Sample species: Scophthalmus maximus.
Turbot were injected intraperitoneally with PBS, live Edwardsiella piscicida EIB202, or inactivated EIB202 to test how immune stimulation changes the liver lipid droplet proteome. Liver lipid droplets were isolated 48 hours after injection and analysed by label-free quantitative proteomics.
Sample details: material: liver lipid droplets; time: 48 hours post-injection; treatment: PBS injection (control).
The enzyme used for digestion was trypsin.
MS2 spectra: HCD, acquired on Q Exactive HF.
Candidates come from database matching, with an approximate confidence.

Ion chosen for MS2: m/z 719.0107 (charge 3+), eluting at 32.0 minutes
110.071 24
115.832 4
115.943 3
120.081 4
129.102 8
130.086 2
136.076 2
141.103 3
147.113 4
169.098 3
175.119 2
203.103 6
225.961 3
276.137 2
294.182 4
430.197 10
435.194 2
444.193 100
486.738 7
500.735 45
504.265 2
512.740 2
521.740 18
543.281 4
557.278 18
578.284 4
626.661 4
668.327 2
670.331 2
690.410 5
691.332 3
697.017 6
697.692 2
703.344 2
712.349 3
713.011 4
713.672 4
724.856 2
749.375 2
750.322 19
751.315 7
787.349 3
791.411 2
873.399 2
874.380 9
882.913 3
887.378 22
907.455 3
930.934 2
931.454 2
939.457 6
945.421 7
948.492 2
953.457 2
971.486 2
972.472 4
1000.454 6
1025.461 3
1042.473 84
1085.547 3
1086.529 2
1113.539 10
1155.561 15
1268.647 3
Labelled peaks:
ion	m/z
y2 +PS	203.10
y7	787.35
y8 +S	874.38
y9 +A	945.42
y10 +P	1042.47
y10++	521.74
y11 +L	1155.56
y11++	578.28
y12 +I	1268.65
y13++ +H	703.34
b3 +RDY	435.19
b5 +WE	750.32
b6 +H	887.38
b6++	444.19
b7 +I	1000.45
b7++	500.74
b8 +L	1113.54
b8++	557.28
b13++	791.41
y10-NH3	1025.46
y10-H2O++	512.74
a7	972.47
a8	1085.55
prec-H2O+++	713.01
internal PA-CO	141.10
internal PA	169.10
immonium H	110.07
immonium Y	136.08
Potential peptides:
  RDYWEHILPASGRPNC[Carbamidomethyl]PS - very strong
Formula: C94H139N29O28S | Bonds covered: 10 of 17 | Stretches of unproven order: R1-Y3, W4-E5, G12-R13, P14-C16, P17-S18